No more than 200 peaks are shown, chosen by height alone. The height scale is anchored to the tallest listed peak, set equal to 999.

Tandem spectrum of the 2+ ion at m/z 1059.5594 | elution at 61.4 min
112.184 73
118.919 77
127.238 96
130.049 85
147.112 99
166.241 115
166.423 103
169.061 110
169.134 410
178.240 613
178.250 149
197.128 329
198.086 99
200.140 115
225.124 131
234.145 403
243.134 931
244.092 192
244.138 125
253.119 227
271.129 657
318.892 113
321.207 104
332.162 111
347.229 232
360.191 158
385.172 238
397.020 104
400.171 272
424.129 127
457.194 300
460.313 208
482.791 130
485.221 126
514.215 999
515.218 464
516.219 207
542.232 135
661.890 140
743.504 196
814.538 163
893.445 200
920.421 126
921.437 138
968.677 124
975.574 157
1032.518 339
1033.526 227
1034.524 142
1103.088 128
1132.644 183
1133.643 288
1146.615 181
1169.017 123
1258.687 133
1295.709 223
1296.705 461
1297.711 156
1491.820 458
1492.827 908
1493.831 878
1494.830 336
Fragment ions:
* 147.11 = y1 +K
* 234.15 = y2 +S
* 347.23 = y3 +L
* 460.31 = y4 +L
* 743.50 = y7 +GLI
* 814.54 = y8 +A
* 1132.64 = y11 +GTC(cam)
* 1295.71 = y12 +Y
* 1491.82 = y14 +PV
* 271.13 = b2 +(ac)-DI
* 400.17 = b3 +E
* 457.19 = b4 +G
* 514.22 = b5 +G
* 253.12 = b2-H2O
* 130.05 = a1
* 243.13 = a2
* 169.13 = int PV-CO
* 197.13 = int PV
* 244.09 = int EGG
* 360.19 = int PVY
* 244.14 = a2 13C
* 515.22 = b5 13C
* 516.22 = b5 13C2
Likeliest peptide: (ac)-DIEGGLPVYGTC(cam)AGLILLSK 0.85
Modifications: acetylation on the N-terminus and carbamidomethylation on C12
From protein: Pyridoxal 5'-phosphate synthase subunit PdxT (pdxT, A0A0S3UJW0)
Protein positions: 68-87
Protein's organism: Prevotella intermedia
Residues the ladder does not order: D1-I2, P7-V8, G10-C12, G14-I16

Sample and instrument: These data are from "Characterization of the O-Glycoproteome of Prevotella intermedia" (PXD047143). The sample derives from Prevotella intermedia ATCC 25611 = DSM 20706. Conditions of this sample: strain: ATCC 25611. Protease for the digest: trypsin. How were the spectra acquired? On Orbitrap Fusion Lumos, using HCD.